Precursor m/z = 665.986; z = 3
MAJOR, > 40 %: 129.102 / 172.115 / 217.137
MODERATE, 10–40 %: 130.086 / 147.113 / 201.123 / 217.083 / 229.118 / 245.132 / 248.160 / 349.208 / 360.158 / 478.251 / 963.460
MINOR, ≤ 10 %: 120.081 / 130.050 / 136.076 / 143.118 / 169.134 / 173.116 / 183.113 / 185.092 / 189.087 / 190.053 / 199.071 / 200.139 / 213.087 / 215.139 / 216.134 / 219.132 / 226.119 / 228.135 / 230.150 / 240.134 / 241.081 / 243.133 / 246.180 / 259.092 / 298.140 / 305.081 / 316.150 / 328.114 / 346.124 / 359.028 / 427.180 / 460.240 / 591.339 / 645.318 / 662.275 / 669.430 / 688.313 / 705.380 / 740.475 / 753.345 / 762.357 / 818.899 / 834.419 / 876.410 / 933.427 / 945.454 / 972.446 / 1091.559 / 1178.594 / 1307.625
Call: MIDLSEESKEENIETTK
Est. probability: 0.99
Competing matches: none
Formula: C82H138N20O35S
Theoretical neutral mass: 1994.9354 Da
Matched intensity: 77%
Measured neutral mass: 1994.936 Da
Explained peaks: 217.14 [a2+] | 129.10 [y1-H2O+] | 201.12 [internal-LS] | 147.11 [y1+] | 229.12 [internal-ID] | 349.21 [y3+] | 360.16 [b3+] | 248.16 [y2+] | 963.46 [y8+] | 217.08 [internal-SE] | 245.13 [b2+] | 130.09 [y1-NH3+] | 478.25 [y4+] | 1178.59 [y10+] | 834.42 [y7+] | 762.36 [y13++] | 876.41 [y15++] | 298.14 [internal-DLS-H2O] | 216.13 [internal-SK] | 346.12 [internal-SEE] | 705.38 [y6+] | 215.14 [internal-IE-CO] | 460.24 [y4-H2O+] | 189.09 [internal-SE-CO] | 316.15 [internal-DLS] | 200.14 [internal-NI-CO] | 1091.56 [y9+] | 199.07 [internal-SE-H2O] | 230.15 [y2-H2O+] | 183.11 [internal-LS-H2O] | 259.09 [internal-EE] | 241.08 [internal-EE-H2O] | 818.90 [y14++] | 591.34 [y5+] | 328.11 [internal-SEE-H2O] | 945.45 [y8-H2O+] | 645.32 [y11-H2O++] | 1307.63 [y11+] | 753.35 [y13-H2O++] | 243.13 [internal-IE] | 228.14 [internal-NI]

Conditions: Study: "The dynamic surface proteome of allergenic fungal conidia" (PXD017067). Sample details: organism: Alternaria alternata; material: resting conidia. Proteins were subjected to digestion with trypsin. What were the spectra measured on? Q Exactive.